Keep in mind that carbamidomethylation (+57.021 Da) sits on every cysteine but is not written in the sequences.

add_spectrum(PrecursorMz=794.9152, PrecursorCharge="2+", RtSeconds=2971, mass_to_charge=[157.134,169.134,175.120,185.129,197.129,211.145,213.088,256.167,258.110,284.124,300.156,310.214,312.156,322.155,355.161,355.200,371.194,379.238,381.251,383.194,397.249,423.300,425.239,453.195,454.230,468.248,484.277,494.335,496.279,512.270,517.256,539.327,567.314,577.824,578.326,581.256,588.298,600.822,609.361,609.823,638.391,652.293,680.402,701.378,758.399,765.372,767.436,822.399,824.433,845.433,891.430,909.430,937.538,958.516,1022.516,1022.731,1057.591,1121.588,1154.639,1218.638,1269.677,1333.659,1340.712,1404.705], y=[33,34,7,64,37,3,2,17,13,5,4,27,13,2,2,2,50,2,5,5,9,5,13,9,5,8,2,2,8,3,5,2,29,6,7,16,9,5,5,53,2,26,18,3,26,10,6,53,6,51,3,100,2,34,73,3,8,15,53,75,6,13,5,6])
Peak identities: 175.120 y1 +R; 322.155 y2 +M[Oxidation]; 453.195 y3 +M; 581.256 y4 +Q; 652.293 y5 +A; 765.372 y6 +L; 822.399 y7 +G; 909.430 y8 +S; 1022.516 y9 +L; 1121.588 y10 +V; 1218.638 y11 +P; 609.823 y11^2+; 1333.659 y12 +D; 1404.705 y13 +A; 185.129 b2 +LA; 256.167 b3 +A; 371.194 b4 +D; 468.248 b5 +P; 567.314 b6 +V; 680.402 b7 +L; 767.436 b8 +S; 937.538 b10 +GL; 517.256 y4-64; 588.298 y5-64; 701.378 y6-64; 758.399 y7-64; 845.433 y8-64; 958.516 y9-64; 1057.591 y10-64; 1154.639 y11-64; 577.824 y11-64^2+; 600.822 y11-18^2+; 1340.712 y13-64; 157.134 a2; 169.134 internal PV-28; 197.129 internal PV; 213.088 internal DP; 258.110 internal AAD; 284.124 internal ADP; 310.214 internal PVL; 312.156 internal DPV; 355.161 internal AADP; 383.194 internal ADPV; 397.249 internal PVLS; 425.239 internal DPVL; 578.326 y11-64^2+ isotope
Sequence: LAADPVLSGLAQMM[Oxidation]R [fairly high]; alternatively LAADPVLSGLAQM[Oxidation]MR [very low]
Same sequence; the site is what is uncertain.
Molecular formula: C67H117N19O21S2; Monoisotopic mass: 1587.8113 Da; Intensity explained: 94%; Bonds covered: 13 of 14; Protein's organism: Homo sapiens; Precursor neutral mass: 1587.816 Da; Stretches of unproven order: L1-A2

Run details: The sample material stems from Homo sapiens. Enzymatic digestion was performed using trypsin. Frag. method: HCD.